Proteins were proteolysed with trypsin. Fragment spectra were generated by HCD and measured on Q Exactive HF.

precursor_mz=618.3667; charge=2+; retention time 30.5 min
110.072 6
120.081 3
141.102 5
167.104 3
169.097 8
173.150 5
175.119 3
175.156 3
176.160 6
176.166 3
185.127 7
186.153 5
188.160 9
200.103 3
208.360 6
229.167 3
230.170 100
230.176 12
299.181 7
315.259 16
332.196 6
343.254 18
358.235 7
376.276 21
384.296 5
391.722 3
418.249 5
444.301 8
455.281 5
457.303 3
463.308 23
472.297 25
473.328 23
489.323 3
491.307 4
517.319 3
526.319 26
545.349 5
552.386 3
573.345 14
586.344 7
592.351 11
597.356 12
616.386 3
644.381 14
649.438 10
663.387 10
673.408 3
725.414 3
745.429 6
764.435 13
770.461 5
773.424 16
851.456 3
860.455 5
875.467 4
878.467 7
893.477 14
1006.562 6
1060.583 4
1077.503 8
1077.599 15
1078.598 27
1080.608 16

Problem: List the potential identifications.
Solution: (tmt)-LETAESK(tmt)
Estimated probability: 0.99

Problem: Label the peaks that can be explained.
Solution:
230.170 intact tag
315.259 a1
332.196 y4^2
343.254 b1
376.276 y1
444.301 a2
463.308 y2
472.297 b2
545.349 a3
573.345 b3
592.351 y3
616.386 a4
644.381 b4
663.387 y4
745.429 a5
764.435 y5
773.424 b5
860.455 b6
875.467 y6-18
893.477 y6

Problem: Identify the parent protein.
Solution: Serine/arginine repetitive matrix protein 2 (SRRM2, Q9UQ35), residues 1159 to 1165.

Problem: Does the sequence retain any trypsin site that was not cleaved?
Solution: Missed cleavages: none.

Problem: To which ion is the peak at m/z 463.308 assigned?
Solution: It is y2 at m/z 463.308: the last 2 residues (SK), charge 1+.

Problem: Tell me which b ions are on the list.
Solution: b1, b2, b3, b4, b5 and b6.